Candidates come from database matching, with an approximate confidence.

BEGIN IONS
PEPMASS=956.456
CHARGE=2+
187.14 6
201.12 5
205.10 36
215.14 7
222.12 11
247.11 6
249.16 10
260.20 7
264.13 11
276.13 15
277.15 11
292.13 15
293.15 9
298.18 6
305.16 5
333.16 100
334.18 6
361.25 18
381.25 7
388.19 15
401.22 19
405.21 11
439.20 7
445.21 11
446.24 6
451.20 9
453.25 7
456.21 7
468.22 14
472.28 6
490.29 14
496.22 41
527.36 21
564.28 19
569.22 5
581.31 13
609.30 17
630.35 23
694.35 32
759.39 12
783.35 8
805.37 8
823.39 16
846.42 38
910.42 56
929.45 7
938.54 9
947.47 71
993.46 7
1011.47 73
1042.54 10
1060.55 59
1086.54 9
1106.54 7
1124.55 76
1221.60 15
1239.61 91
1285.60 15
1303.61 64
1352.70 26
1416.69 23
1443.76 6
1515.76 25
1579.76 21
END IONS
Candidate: GFQYLYLTSEGM(diox)ETLK
Confidence: 0.35
Other contenders: none of these 0.65
Precursor neutral mass: 1910.897 Da
Interpreted peaks:
260.20: y2
361.25: y3
490.29: y4
1303.61: y11
1416.69: y12
1579.76: y13
205.10: b2
333.16: b3
496.22: b4
609.30: b5
472.28: y4-H2O
1285.60: y11-H2O
305.16: a3
468.22: a4
581.31: a5
405.21: QYL internal
439.20: FQY internal

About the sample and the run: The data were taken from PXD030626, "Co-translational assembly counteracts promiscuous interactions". Sample species: Saccharomyces cerevisiae. Sample conditions: material: affinity pull-down eluate. The enzyme used for digestion was trypsin. For these measurements the instrument was Orbitrap Fusion Lumos. Fragment peaks have been charge-reduced to 1+ wherever their charge could be determined.